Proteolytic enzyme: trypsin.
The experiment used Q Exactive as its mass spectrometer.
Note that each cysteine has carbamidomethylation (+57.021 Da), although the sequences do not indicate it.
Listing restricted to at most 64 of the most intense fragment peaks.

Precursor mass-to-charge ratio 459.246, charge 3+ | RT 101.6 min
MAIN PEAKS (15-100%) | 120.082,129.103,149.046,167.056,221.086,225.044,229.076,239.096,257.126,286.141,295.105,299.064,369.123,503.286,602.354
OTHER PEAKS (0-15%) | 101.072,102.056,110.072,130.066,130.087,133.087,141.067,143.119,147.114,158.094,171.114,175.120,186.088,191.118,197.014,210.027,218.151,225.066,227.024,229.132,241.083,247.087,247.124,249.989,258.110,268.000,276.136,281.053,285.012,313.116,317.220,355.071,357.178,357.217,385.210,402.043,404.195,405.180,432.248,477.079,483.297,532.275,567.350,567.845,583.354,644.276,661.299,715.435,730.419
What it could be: {"NAAFQEIVADVAK": 0.99}
Calculated mass: 1374.7143 Da
Measured neutral mass: 1374.716 Da
Order not fixed by the main ion series: N1-A2, Q5-E6
Labelled peaks:
602.35: y6
503.29: y5
120.08: Imm-F
257.13: b3
129.10: y1-H2O
286.14: int. VAD
661.30: b6
218.15: y2
102.06: Imm-E
186.09: b2
158.09: a2
147.11: y1
317.22: y3
432.25: y4
404.20: b4
405.18: int. FQE
644.28: b6-NH3
715.44: y7
101.07: Imm-Q
130.09: y1-NH3
357.18: int. ADVA
385.21: int. VADV
229.13: a3